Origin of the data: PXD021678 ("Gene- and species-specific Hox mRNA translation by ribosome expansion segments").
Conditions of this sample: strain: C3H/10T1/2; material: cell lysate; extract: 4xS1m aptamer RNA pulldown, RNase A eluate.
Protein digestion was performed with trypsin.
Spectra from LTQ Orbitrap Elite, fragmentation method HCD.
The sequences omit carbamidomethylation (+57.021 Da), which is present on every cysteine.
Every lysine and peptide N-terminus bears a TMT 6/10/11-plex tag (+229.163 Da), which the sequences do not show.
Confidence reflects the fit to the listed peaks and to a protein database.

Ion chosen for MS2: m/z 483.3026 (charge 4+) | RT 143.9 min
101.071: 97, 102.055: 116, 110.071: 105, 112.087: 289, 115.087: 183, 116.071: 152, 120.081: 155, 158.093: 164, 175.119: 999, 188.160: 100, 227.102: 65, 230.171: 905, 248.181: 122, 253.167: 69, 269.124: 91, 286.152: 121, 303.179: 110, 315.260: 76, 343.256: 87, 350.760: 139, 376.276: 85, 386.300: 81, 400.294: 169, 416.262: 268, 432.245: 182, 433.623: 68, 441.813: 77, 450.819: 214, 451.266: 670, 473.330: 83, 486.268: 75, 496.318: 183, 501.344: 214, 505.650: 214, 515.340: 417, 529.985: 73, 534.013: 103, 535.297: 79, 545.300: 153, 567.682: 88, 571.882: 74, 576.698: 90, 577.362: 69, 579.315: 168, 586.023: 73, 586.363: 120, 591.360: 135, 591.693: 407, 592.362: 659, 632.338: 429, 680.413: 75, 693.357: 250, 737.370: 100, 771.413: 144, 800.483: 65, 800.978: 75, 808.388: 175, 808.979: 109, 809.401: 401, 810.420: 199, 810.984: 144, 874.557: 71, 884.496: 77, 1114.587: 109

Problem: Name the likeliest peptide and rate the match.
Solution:
* LKVTELRSELQR (99%)

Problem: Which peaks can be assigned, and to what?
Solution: 101.071 immonium Q; 102.055 immonium E; 112.087 immonium R-NH3; 158.093 y1-NH3; 175.119 y1; 230.171 whole tag; 286.152 y2-NH3; 303.179 y2; 315.260 a1; 343.256 b1; 350.760 b2^2; 400.294 b3^2; 416.262 y3; 433.623 b7^3; 441.813 b4-H2O^2; 450.819 b4^2; 451.266 y7^2; 486.268 internal ELRS; 505.650 b9^3; 515.340 b5^2; 529.985 y11^3; 545.300 y4; 571.882 b6^2; 632.338 y5; 771.413 y6-NH3; 884.496 y7-NH3; 1114.587 y9-NH3